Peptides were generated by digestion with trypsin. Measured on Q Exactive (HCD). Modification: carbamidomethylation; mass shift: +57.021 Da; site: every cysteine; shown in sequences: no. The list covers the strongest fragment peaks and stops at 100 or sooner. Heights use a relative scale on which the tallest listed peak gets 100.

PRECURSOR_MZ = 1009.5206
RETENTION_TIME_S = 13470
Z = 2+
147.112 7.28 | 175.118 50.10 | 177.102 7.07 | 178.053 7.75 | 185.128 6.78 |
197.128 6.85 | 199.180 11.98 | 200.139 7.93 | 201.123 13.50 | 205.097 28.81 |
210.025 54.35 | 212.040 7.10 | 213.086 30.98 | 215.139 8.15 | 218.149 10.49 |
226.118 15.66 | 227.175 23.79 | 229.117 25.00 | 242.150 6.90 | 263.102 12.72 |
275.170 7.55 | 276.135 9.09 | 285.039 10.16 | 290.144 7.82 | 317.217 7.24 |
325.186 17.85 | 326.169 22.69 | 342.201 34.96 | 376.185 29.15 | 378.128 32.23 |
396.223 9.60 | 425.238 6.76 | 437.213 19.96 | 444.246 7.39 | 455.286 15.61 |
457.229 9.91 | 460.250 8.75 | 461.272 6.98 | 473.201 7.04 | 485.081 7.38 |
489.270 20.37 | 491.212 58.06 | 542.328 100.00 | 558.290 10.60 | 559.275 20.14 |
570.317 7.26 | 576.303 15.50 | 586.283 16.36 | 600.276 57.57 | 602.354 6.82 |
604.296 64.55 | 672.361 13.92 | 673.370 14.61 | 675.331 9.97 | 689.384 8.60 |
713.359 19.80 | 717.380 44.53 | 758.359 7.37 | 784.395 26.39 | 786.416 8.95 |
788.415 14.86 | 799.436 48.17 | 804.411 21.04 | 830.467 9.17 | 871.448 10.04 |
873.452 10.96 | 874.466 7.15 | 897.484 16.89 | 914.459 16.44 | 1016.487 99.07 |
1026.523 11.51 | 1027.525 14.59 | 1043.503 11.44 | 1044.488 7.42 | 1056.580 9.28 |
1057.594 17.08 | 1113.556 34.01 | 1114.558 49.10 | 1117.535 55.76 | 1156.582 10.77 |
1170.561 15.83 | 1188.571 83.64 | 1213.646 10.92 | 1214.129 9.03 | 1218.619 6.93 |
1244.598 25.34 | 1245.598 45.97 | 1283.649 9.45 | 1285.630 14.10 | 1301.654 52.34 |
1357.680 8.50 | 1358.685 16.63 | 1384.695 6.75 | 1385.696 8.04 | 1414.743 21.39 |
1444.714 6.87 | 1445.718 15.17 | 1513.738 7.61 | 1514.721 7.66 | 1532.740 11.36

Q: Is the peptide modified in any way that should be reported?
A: No reportable modification.

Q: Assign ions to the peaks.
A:
147.11	y1
218.15	y2
317.22	y3
542.33	y5
673.37	y6
804.41	y7
1016.49	y9
1117.54	y10
559.28	y10²⁺
1188.57	y11
1301.65	y12
1414.74	y13
229.12	b2
376.19	b3
491.21	b4
604.30	b5
717.38	b6
830.47	b7
200.14	y2-H2O
1170.56	y11-H2O
1283.65	y12-H2O
473.20	b4-H2O
586.28	b5-H2O
201.12	a2
576.30	a5
689.38	a6
325.19	internal-PQV
342.20	internal-DLL
378.13	internal-DFD
396.22	internal-PQVA
455.29	internal-DLLI
489.27	internal-FDLL

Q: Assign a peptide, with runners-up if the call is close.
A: LDFDLLIATPDMMPQVAK, 99%

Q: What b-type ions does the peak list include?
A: b2, b3, b4, b5, b6 and b7.

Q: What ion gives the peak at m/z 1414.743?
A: The peak at m/z 1414.743 belongs to y13, i.e. the last 13 residues (LIATPDMMPQVAK), charge 1+.

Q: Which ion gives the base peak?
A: That's y5 at m/z 542.328, in other words the last 5 residues (PQVAK), charge 1+.